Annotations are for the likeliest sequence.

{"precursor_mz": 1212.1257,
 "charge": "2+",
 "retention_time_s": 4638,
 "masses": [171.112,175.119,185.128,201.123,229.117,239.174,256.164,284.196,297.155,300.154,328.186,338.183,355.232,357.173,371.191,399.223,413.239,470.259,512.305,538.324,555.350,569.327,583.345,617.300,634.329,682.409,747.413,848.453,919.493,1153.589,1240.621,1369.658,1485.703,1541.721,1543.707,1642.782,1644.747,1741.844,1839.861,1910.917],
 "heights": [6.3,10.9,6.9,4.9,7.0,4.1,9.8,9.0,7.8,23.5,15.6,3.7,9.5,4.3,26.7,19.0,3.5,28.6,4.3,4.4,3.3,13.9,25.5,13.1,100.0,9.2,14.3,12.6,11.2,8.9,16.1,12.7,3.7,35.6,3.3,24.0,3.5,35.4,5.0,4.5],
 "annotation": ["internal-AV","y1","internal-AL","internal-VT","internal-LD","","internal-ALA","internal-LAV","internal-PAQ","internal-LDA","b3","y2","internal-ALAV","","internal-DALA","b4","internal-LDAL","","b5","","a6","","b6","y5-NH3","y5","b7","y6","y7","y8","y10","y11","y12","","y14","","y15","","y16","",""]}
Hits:
  VLDALAVVTGDESSFATLPAQYR - 99%
Mods: none
Molecular formula: C108H171N27O36
Calculated monoisotopic mass: 2422.2380 Da
Precursor error: -0.5 ppm
Precursor neutral mass: 2422.237 Da

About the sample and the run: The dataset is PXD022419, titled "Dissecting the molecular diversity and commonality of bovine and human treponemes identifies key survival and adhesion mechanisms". Recorded for this sample: material: cell pellet. Proteins were proteolysed with trypsin. Spectra were acquired on Q Exactive.